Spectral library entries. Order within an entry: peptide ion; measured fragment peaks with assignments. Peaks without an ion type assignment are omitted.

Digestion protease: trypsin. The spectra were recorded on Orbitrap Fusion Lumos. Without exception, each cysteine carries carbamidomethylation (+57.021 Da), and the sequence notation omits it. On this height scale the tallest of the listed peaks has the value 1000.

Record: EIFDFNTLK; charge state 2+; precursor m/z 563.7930
120.080 1000 (imm F)
129.102 213 (y1-H2O)
130.086 124 (y1-NH3)
147.112 271 (y1)
215.139 915 (a2)
243.134 136 (b2)
260.197 114 (y2)
361.243 114 (y3)
475.288 148 (y4)
622.357 494 (y5)
737.385 632 (y6)
884.453 725 (y7)
Assignment confidence: 0.99

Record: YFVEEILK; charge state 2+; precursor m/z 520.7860
102.055 53 (imm E)
120.080 684 (imm F)
129.102 308 (y1-H2O)
130.086 98 (y1-NH3)
136.076 1000 (imm Y)
147.112 229 (y1)
201.123 106 (VE-CO internal)
229.118 116 (VE internal)
259.093 57 (EE internal)
260.196 138 (y2)
283.144 588 (a2)
311.139 137 (b2)
358.162 259 (VEE internal)
372.177 64 (EEI internal)
373.280 57 (y3)
471.245 122 (VEEI internal)
502.321 67 (y4)
505.229 97 (FVEE internal)
631.364 233 (y5)
730.433 672 (y6)
877.499 313 (y7)
Assignment confidence: 0.99

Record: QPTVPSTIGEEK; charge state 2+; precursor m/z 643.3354
129.102 119 (y1-H2O)
130.086 50 (y1-NH3)
147.113 99 (y1)
208.108 110 (b2-H2O)
209.092 60 (b2-NH3)
258.145 80 (y2-H2O)
276.156 74 (y2)
310.141 93 (b3-NH3)
408.226 46 (b4-H2O)
462.220 127 (y4)
575.303 70 (y5)
676.352 76 (y6)
693.356 62 (b7-H2O)
763.384 92 (y7)
860.437 1000 (y8)
992.505 107 (b10-H2O)
1060.550 80 (y10)
Assignment confidence: 0.99

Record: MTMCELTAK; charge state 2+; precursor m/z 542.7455
129.102 315 (y1-H2O)
130.086 183 (y1-NH3)
133.043 144 (imm C(cam))
147.113 330 (y1)
205.101 625 (a2)
215.085 252 (b2-H2O)
218.150 215 (y2)
233.095 318 (b2)
319.198 381 (y3)
403.165 179 (CEL internal)
421.121 231 (MCE internal)
432.282 226 (y4)
504.213 80 (CELT internal)
522.170 67 (TMCE internal)
561.324 257 (y5)
721.356 1000 (y6)
834.380 80 (y7-H2O)
852.394 998 (y7)
953.444 685 (y8)
Assignment confidence: 0.99

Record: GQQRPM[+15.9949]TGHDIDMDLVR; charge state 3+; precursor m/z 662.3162
169.061 51 (b2-NH3)
175.119 197 (y1)
186.088 84 (b2)
253.093 87 (HD internal)
362.102 57 (DMD internal)
387.272 357 (y3)
470.246 156 (b4)
475.187 53 (DIDM internal)
502.299 105 (y4)
633.338 522 (y5)
650.335 44 (b6-CH4SO)
714.337 64 (b6)
748.366 695 (y6)
751.384 68 (b7-CH4SO)
808.406 393 (b8-CH4SO)
815.382 59 (b7)
844.408 74 (a8)
861.449 663 (y7)
872.405 317 (b8)
900.430 109 (y15^2+)
945.460 169 (b9-CH4SO)
976.477 1000 (y8)
1060.490 570 (b10-CH4SO)
1106.471 91 (b10-H2O)
1113.535 279 (y9)
1124.490 430 (b10)
1170.556 115 (y10)
1173.578 59 (b11-CH4SO)
1237.577 103 (b11)
1271.609 102 (y11)
1288.601 186 (b12-CH4SO)
1352.597 163 (b12)
1451.697 142 (y13-CH4SO)
1598.669 203 (b14)
1607.787 78 (y14-CH4SO)
1735.848 148 (y15-CH4SO)
Assignment confidence: 0.99

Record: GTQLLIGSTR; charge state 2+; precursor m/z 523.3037
141.066 192 (b2-H2O)
159.076 107 (b2)
175.119 227 (y1)
214.154 57 (QL-CO internal)
242.149 69 (QL internal)
269.124 302 (b3-H2O)
287.135 222 (b3)
371.230 100 (y7-H2O^2+)
400.218 177 (b4)
403.193 56 (y4-NH3)
420.219 707 (y4)
533.303 980 (y5)
646.387 1000 (y6)
759.468 625 (y7)
869.517 181 (y8-H2O)
870.502 95 (y8-NH3)
887.528 173 (y8)
Assignment confidence: 0.99